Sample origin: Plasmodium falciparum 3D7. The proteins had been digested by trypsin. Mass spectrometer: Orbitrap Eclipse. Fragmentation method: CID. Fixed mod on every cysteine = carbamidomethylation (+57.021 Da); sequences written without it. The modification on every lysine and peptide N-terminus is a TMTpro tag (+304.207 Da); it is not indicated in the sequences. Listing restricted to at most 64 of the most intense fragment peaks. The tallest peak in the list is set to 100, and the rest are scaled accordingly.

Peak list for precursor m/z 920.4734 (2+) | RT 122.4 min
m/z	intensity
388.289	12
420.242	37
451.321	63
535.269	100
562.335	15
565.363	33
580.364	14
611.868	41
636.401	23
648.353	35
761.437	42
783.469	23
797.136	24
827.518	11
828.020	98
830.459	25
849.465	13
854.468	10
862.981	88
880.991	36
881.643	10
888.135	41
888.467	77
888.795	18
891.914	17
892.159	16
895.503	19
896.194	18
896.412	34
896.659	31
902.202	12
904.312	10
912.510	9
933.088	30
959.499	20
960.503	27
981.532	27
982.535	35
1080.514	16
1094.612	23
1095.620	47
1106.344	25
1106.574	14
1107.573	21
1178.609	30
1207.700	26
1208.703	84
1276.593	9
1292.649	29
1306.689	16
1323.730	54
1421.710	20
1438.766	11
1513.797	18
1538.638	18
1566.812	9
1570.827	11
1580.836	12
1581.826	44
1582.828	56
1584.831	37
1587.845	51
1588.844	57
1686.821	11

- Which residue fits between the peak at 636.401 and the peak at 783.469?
  Difference 147.068, in line with phenylalanine (F) (residue mass 147.068).

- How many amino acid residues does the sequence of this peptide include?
  Its length is 10 residues.

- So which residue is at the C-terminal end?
  K, that is, lysine.

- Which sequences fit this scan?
  DDILS(ph)EFANK
Chance of being right: 99%
Alternatives: n/a

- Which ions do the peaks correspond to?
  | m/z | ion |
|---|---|
| 420.242 | b1 |
| 451.321 | y1 |
| 535.269 | b2 |
| 565.363 | y2 |
| 636.401 | y3 |
| 648.353 | b3 |
| 761.437 | b4 |
| 783.469 | y4 |
| 830.459 | b5-H3PO4 |
| 912.510 | y5 |
| 959.499 | b6-H3PO4 |
| 981.532 | y6-H3PO4 |
| 1094.612 | y7-H3PO4 |
| 1106.574 | b7-H3PO4 |
| 1207.700 | y8-H3PO4 |

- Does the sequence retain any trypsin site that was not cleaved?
  None were missed.

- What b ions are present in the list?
  b1, b2, b3 and b4.

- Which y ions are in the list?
  y1, y2, y3, y4 and y5.